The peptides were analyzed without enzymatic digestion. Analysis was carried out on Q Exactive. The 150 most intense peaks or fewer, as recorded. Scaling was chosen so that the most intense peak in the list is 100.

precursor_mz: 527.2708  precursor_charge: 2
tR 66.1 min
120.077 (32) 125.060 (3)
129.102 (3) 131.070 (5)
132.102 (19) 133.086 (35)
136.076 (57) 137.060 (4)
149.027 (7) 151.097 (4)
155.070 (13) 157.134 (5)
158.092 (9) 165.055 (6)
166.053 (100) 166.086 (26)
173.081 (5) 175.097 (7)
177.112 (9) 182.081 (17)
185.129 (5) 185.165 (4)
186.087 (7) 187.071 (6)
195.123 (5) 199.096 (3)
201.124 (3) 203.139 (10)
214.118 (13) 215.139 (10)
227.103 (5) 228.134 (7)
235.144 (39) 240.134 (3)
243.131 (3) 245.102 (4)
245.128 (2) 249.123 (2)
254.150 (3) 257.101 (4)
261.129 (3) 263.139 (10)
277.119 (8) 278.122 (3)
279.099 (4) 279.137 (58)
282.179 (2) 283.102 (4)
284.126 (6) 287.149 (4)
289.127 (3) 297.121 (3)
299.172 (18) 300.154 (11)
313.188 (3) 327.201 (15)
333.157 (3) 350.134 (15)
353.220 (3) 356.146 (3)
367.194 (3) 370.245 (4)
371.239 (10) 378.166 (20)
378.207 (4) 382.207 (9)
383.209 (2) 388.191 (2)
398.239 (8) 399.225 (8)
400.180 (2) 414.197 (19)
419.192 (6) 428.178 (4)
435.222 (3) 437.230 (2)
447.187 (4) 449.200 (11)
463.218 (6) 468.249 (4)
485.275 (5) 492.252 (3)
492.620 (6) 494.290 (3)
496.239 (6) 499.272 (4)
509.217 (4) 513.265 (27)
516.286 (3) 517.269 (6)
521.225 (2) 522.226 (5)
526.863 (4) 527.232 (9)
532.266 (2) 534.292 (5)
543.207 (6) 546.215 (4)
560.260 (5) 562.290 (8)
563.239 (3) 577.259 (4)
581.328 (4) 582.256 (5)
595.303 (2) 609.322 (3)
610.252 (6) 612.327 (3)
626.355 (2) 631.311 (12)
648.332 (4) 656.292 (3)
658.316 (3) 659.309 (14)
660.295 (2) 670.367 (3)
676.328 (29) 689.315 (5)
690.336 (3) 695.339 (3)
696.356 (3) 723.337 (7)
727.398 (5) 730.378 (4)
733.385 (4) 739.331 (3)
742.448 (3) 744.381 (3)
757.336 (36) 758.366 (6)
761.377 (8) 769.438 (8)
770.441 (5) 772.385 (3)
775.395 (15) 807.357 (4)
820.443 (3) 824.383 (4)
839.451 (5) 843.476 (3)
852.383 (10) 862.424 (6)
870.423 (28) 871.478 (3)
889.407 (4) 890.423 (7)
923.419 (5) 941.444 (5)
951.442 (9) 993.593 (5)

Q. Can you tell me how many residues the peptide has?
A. It contains 9 residues.

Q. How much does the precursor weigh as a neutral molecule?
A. 1052.527 Da [(m/z − 1.00728) × 2].

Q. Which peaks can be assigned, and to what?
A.
y1 +M(+15.99)	166.05
y2 +L	279.14
y3 +V	378.21
y4 +N	492.25
b2 +VY	263.14
b3 +D	378.17
b4 +A	449.20
b5 +L	562.29
b6 +N	676.33
b7 +V	775.40
y2-CH4SO	215.14
y2-H2O	261.13
y7-CH4SO	727.40
b2-H2O	245.13
b6-H2O	658.32
b6-NH3	659.31
b7-NH3	758.37
a2	235.14
a5	534.29
a6	648.33
int(ALN)	299.17
int(DAL)	300.15
int(LNV)	327.20
int(YDA)	350.13
int(ALNV)	398.24
int(DALN)	414.20
int(YDAL)	463.22
Y immonium	136.08

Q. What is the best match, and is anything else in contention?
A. VYDALNVLM(+15.99), probability 99%

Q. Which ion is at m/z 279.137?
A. The m/z 279.137 peak is y2, meaning the last 2 residues (LM), charge 1+.

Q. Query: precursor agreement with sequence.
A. The deviation from the calculated m/z of 527.2679 is +5.5 ppm.